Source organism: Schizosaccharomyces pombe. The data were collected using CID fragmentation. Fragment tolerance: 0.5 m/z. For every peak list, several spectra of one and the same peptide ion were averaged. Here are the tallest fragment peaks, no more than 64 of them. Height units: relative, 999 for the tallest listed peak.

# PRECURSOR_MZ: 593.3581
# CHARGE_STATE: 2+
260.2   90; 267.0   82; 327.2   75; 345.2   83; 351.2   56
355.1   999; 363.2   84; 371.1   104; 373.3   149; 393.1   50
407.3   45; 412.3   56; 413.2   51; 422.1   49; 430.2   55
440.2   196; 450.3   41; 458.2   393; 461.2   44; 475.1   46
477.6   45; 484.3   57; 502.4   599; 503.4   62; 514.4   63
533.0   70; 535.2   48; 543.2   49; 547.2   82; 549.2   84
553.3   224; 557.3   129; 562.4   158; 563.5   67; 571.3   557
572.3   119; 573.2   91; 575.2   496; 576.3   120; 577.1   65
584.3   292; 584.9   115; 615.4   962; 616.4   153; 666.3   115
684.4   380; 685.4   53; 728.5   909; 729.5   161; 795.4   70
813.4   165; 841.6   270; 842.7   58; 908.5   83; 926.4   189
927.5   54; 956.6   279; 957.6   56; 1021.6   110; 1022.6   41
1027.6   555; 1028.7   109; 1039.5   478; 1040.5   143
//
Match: SAADLIIELLK
Est. probability: 99%
Modifications: none
From protein: Pre-mRNA-splicing factor brr2 (brr2, Q9UT24)
Protein positions: 163-173
Protein's organism: Schizosaccharomyces pombe
Stretches of unproven order: S1-A2
Peak labels:
615.4	y5
728.5	y6
502.4	y4
571.3	b6
1027.6	y9
1039.5	b10
458.2	b5
684.4	b7
584.3	p-H2O++
956.6	y8
841.6	y7
553.3	b6-H2O
440.2	b5-H2O
926.4	b9
813.4	b8
729.5	y6 iso1
616.4	y5 iso1
373.3	y3
1040.5	b10 iso1
572.3	b6 iso1
666.3	b7-H2O
1021.6	b10-H2O
1028.7	y9 iso1
260.2	y2
345.2	b4
908.5	b9-H2O
327.2	b4-H2O
795.4	b8-H2O
514.4	y9++
503.4	y4 iso1
842.7	y7 iso1
484.3	y4-H2O
412.3	y7-H2O++
957.6	y8 iso1
430.2	a5
927.5	b9 iso1
685.4	b7 iso1